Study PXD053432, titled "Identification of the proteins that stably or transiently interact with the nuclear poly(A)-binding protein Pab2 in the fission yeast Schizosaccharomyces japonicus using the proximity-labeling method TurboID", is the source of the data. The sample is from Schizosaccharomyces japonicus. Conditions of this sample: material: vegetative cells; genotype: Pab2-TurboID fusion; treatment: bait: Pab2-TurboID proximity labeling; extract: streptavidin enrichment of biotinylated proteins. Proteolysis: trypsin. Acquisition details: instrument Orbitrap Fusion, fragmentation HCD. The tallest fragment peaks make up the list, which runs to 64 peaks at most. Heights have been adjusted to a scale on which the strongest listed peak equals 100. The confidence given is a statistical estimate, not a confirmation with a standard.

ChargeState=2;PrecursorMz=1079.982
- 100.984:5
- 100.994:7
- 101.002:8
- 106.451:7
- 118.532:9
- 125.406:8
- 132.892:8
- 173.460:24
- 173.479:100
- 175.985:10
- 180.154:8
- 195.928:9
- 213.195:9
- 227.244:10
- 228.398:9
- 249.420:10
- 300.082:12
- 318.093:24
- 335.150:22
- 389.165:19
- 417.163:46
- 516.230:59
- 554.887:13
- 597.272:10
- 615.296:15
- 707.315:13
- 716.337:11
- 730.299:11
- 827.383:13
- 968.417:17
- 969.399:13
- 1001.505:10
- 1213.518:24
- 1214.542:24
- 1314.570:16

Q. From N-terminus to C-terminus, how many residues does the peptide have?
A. Number of residues: 20.

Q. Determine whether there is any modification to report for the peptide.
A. Yes. Modification entry: carbamidomethylation on C19.

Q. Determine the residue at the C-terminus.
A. R, that is, arginine.

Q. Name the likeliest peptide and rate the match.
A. {"DSDVVVTETGTSNFGSLDC(cam)R": 0.99}

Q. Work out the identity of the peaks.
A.
* 335.150 = y2
* 707.315 = y6
* 968.417 = y8
* 1213.518 = y11
* 1314.570 = y12
* 318.093 = b3
* 417.163 = b4
* 516.230 = b5
* 615.296 = b6
* 716.337 = b7
* 300.082 = b3-H2O
* 827.383 = b8-H2O
* 389.165 = a4

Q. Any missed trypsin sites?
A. It has none.

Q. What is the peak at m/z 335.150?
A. That peak, m/z 335.150, is y2: the last 2 residues (CR), charge 1+.